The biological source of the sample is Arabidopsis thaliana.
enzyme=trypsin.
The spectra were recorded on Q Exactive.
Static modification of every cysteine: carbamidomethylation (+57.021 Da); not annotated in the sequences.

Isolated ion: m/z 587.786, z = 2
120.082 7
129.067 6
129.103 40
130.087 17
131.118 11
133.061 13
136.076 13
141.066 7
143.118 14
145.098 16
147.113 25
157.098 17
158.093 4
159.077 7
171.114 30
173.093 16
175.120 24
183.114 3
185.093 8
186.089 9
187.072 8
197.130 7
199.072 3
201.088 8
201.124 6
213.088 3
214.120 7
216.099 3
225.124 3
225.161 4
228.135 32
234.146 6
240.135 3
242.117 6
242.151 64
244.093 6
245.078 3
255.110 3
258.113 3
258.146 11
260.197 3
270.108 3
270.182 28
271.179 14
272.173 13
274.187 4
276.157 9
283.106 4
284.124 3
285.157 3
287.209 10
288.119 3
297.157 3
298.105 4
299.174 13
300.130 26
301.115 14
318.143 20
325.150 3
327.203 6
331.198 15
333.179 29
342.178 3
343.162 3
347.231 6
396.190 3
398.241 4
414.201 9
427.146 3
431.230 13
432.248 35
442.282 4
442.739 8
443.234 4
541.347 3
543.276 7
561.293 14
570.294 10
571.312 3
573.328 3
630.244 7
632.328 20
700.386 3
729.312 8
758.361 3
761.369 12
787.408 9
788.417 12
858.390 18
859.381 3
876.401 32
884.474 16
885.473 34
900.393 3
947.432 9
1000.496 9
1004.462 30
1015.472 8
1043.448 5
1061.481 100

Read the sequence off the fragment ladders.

The precursor appears at m/z 587.786 with charge 2+; its neutral mass is 1173.557 Da.

From the C-terminus, the y series, with water plus one proton (19.018) as its origin:
y1 147.113: +128.095 = K
y2 276.157: +129.044 = E
y3 333.179: +57.022 = G
y4 432.248: +99.069 = V
y5 561.293: +129.045 = E
y6 632.328: +71.035 = A
y7 761.369: +129.041 = E
y8 876.401: +115.032 = perhaps D
y9 947.432: +71.031 = A
y10 1004.462: +57.030 = G
y11 1061.481: +57.019 = G
Difference between MH+ and the last y ion: 113.08 = L/I

b series, N-terminal residue first, counted from a proton (1.007):
b2 171.114: +170.107 = a mass that would fit A + V, or G + L/I
b3 228.135: +57.021 = G
b4 299.174: +71.039 = A
b5 414.201: +115.027 = perhaps D

Reading, N- to C-terminus: LGGA<115.027>EAEVGEK (unresolved stretches are given as masses). Mass does not tell L from I, so L stands for either.

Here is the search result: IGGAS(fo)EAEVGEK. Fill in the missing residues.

Gap 115.027 -> S(fo) (115.027)
The peptide's calculated mass is 1173.551 Da.

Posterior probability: 90%
Interpreted peaks: y1 +K 147.113, y2 +E 276.157, y3 +G 333.179, y4 +V 432.248, y5 +E 561.293, y6 +A 632.328, y7 +E 761.369, y8 +S(fo) 876.401, y9 +A 947.432, y10 +G 1004.462, y11 +G 1061.481, b2 +IG 171.114, b3 +G 228.135, b4 +A 299.174, b5 +S(fo) 414.201, y1-H2O 129.103, y1-NH3 130.087, y2-H2O 258.146, y5-H2O 543.276, y8-H2O 858.390, y8-NH3 859.381, b5-H2O 396.190, a2 143.118, a4 271.179, GA internal 129.067, VG internal 157.098, AS(fo)-CO internal 159.077, EA-CO internal 173.093, GGA internal 186.089, AS(fo) internal 187.072, EA internal 201.088, GAS(fo) internal 244.093, S(fo)E internal 245.078, GGAS(fo) internal 301.115